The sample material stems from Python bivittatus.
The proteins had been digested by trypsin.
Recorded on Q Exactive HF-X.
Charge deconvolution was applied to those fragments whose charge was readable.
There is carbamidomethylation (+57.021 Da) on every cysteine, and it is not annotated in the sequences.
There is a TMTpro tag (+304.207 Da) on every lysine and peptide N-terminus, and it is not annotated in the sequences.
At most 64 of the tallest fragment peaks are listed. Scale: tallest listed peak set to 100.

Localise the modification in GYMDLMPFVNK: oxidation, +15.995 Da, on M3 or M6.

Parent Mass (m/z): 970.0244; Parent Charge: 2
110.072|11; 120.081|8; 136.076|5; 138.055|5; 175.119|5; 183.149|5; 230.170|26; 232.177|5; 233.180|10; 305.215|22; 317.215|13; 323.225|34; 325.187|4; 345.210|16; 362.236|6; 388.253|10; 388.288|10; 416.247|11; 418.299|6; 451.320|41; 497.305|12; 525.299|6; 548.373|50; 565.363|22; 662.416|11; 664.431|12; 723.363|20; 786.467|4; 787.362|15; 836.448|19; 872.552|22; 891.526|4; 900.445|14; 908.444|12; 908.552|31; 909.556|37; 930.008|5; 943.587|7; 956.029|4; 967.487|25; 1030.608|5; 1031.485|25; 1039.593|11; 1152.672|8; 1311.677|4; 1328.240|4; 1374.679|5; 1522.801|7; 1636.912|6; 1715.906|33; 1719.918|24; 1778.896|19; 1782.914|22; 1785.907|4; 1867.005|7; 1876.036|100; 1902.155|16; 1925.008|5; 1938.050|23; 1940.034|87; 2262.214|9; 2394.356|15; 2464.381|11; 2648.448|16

The modification is assigned to M3: GYM(+15.99)DLMPFVNK. M3, not M6, is consistent with b4+ at 787.362, b5+ at 900.445 and y6+ at 1039.593.

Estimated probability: 90%
Fragment annotation: y1+ = 451.320, y2+ = 565.363, y3+ = 664.431, y5+ = 908.552, y6+ = 1039.593, y7+ = 1152.672, b1+ = 362.236, b2+ = 525.299, b4+ = 787.362, b5+ = 900.445, b6+ = 1031.485, b9+ = 1374.679, y5-NH3+ = 891.526, b4-CH4SO+ = 723.363, b5-CH4SO+ = 836.448, b6-CH4SO+ = 967.487, a2+ = 497.305, immonium F = 120.081, immonium Y = 136.076, tag ion = 305.215